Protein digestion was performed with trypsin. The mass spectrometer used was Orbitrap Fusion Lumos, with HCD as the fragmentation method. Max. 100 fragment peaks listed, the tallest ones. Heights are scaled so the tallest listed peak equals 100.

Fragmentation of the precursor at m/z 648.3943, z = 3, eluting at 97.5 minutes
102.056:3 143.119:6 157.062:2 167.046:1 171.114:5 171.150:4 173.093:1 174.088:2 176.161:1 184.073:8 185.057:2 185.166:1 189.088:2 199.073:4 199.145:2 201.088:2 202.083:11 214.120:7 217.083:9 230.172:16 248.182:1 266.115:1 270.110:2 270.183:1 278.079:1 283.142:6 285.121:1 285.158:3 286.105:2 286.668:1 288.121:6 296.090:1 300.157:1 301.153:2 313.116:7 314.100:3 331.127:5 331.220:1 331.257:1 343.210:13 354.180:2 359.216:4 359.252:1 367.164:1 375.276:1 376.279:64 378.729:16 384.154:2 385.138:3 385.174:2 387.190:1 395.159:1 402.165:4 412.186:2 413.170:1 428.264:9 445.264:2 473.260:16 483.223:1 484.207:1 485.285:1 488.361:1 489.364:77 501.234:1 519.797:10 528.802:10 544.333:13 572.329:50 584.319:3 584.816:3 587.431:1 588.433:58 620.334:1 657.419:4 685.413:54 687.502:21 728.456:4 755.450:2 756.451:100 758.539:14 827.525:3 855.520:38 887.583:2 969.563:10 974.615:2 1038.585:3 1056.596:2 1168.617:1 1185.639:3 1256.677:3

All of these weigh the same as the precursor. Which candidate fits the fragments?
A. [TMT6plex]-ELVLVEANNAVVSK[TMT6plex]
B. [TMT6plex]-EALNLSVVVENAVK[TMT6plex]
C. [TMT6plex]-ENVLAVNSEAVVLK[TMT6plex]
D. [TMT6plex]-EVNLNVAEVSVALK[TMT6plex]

Answer: C ([TMT6plex]-ENVLAVNSEAVVLK[TMT6plex]).

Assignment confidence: very strong
Explained peaks: E immonium (102.056), internal AV-CO (143.119), internal AV (171.114), internal VV-CO (171.150), internal EA-CO (173.093), internal NS-CO (174.088), internal NS-H2O (184.073), internal SE-CO (189.088), internal SE-H2O (199.073), internal VV (199.145), internal EA (201.088), internal NS (202.083), internal NV (214.120), internal SE (217.083), intact tag (230.172), internal SEA-H2O (270.110), internal AVV (270.183), internal VNS-H2O (283.142), internal AVN (285.158), internal SEA (288.121), internal EAV (300.157), internal VNS (301.153), internal NSE-H2O (313.116), internal NSE (331.127), a1 (331.220), b1 (359.216), y1-NH3 (359.252), y1 (376.279), internal SEAV (387.190), internal NSEA (402.165), a2 (445.264), b2 (473.260), y2 (489.364), a3 (544.333), b3 (572.329), y3 (588.433), a4 (657.419), b4 (685.413), y4 (687.502), a5 (728.456), b5 (756.451), y5 (758.539), a6 (827.525), b6 (855.520), y6 (887.583), b7 (969.563), y7 (974.615), b8-H2O (1038.585), b8 (1056.596), b9-NH3 (1168.617), b9 (1185.639), b10 (1256.677)